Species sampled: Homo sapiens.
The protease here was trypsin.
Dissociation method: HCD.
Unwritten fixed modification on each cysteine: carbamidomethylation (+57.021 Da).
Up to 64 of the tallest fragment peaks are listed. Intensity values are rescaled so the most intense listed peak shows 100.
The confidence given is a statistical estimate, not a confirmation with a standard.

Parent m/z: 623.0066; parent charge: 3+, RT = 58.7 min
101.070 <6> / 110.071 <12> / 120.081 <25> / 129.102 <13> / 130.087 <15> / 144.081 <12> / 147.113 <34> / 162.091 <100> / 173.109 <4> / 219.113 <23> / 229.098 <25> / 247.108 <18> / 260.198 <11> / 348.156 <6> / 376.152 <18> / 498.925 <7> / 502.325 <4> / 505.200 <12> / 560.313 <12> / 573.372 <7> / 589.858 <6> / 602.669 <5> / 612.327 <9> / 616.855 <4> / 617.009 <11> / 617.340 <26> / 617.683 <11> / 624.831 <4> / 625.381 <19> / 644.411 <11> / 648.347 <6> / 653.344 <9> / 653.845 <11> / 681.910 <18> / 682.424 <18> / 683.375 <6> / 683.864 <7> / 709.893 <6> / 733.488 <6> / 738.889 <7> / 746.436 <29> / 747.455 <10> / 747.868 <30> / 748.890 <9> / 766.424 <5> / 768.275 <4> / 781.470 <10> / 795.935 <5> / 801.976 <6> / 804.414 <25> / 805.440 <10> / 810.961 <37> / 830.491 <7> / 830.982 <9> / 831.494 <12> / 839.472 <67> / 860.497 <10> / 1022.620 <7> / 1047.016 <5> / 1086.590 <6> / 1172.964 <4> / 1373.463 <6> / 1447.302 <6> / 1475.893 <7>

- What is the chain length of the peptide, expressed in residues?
  Length: 16 residues.

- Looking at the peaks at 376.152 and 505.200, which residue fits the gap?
  Here the gap is 129.048, a match for glutamate (E) with its residue mass of 129.043.

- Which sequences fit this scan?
  [+42.0106]-FGEEIARLQHAAELIK - 0.99

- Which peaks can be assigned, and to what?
  147.113 -> y1 +K, 260.198 -> y2 +I, 502.325 -> y4 +EL, 573.372 -> y5 +A, 781.470 -> y7 +HA, 1022.620 -> y9 +LQ, 589.858 -> y10^2+ +R, 625.381 -> y11^2+ +A, 681.910 -> y12^2+ +I, 746.436 -> y13^2+ +E, 810.961 -> y14^2+ +E, 839.472 -> y15^2+ +G, 247.108 -> b2 +[+42.0106]-FG, 376.152 -> b3 +E, 505.200 -> b4 +E, 747.868 -> b13^2+, 804.414 -> b14^2+ +L, 129.102 -> y1-H2O, 130.087 -> y1-NH3, 616.855 -> y11-NH3^2+, 229.098 -> b2-H2O, 162.091 -> a1, 219.113 -> a2, 348.156 -> a3, 617.009 -> precursor-H2O^3+, 617.340 -> precursor-NH3^3+, 101.070 -> immonium Q, 110.071 -> immonium H, 120.081 -> immonium F

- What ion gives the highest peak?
  m/z 162.091 is a1: the first residue (F), charge 1+, minus CO.

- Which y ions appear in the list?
  y1, y2, y4, y5, y7, y9, y10, y11, y12, y13, y14 and y15.